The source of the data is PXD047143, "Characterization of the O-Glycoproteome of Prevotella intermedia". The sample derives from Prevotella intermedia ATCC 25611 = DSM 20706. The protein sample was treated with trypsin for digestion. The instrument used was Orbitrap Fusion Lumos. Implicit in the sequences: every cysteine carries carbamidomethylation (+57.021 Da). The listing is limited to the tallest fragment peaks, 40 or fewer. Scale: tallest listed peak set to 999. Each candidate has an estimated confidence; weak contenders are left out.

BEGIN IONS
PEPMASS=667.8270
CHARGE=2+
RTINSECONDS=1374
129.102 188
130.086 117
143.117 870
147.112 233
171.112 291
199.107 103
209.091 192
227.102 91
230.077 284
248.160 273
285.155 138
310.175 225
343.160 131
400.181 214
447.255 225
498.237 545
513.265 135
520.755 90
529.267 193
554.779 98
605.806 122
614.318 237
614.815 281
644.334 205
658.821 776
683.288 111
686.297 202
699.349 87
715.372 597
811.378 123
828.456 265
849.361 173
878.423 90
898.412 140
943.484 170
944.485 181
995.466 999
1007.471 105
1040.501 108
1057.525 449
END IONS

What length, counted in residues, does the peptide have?
It contains 11 residues.

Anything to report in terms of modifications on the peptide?
None to report.

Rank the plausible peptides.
{"EPIPSKEDEYK": "very high, 99%"}

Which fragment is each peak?
y1-H2O+	129.102
y1-NH3+	130.086
y1+	147.112
a2+	199.107
b2-H2O+	209.091
b2+	227.102
y2+	310.175
y8++	498.237
y9++	554.779
parent-H2O++	658.821
y5+	683.288
internal PSKEDE	686.297
y6+	811.378
b8-H2O+	878.423
y7+	898.412
y8+	995.466
b9-H2O+	1007.471

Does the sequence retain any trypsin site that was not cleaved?
1 (after K6).

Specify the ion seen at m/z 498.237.
The signal at m/z 498.237 corresponds to y8++, namely the last 8 residues (PSKEDEYK), charge 2+.

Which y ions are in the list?
y1, y2, y5, y6, y7, y8 and y9.

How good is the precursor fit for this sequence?
Expected m/z 667.8274; deviation -0.5 ppm.